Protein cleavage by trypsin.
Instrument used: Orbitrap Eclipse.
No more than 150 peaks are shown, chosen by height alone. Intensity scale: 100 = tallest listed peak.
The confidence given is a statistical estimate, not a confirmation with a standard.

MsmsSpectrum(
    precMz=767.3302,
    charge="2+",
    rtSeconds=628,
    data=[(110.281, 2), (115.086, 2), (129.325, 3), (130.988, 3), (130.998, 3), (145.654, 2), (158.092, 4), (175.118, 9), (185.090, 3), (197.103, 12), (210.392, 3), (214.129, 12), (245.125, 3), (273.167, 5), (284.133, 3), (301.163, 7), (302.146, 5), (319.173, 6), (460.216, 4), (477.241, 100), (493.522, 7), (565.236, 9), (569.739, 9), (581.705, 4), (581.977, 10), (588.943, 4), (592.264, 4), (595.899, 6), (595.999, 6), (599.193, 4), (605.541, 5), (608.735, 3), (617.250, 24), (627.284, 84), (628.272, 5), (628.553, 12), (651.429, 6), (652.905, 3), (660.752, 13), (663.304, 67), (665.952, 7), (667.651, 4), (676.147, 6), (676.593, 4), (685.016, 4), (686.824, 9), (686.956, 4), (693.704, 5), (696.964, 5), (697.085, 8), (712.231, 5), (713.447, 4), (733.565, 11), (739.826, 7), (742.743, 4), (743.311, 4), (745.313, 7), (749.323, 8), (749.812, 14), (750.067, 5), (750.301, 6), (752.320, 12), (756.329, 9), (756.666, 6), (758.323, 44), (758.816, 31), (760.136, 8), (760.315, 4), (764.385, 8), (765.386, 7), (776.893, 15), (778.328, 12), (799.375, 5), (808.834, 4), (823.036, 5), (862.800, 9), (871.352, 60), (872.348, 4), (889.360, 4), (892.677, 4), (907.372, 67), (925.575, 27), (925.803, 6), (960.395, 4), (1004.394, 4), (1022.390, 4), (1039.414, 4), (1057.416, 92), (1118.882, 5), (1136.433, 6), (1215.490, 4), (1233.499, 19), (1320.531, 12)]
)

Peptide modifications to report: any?
Yes, it has deamidation on N10.

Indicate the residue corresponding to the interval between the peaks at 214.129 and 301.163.
Peak-to-peak difference 87.034; matches serine (S), residue mass 87.032.

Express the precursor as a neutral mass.
Result 1532.646 Da; calc: (m/z − 1.00728) × 2.

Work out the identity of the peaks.
y1-NH3 (158.092); y1 (175.118); internal SP (185.090); b2-NH3 (197.103); b2 (214.129); y2-NH3 (245.125); a3 (273.167); b3-NH3 (284.133); b3 (301.163); y3-NH3 (302.146); y3 (319.173); y5-NH3 (460.216); y5 (477.241); y6 (592.264); y12-NH3 2+ (608.735); y12 2+ (617.250); b6 (627.284); y7 (663.304); b7 (756.329); p-H2O 2+ (758.323); p-NH3 2+ (758.816); y8-H2O (760.315); y8 (778.328); b8 (871.352); b8 isotope (872.348); y9-H2O (889.360); y9 (907.372); y10-H2O (1004.394); y10 (1022.390); b10-H2O (1039.414); b10 (1057.416); y11 (1136.433); b12 (1215.490); y12 (1233.499); y13 (1320.531)

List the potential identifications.
  GRSPNDEDAN(deam)GTGSR (very high)

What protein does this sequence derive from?
Uncharacterized protein (KIW84_064789, A0A9D4WFA7, Pisum sativum), residues 158 to 172.

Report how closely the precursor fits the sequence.
The mass error is +0.5 ppm, as the calculated m/z is 767.3298.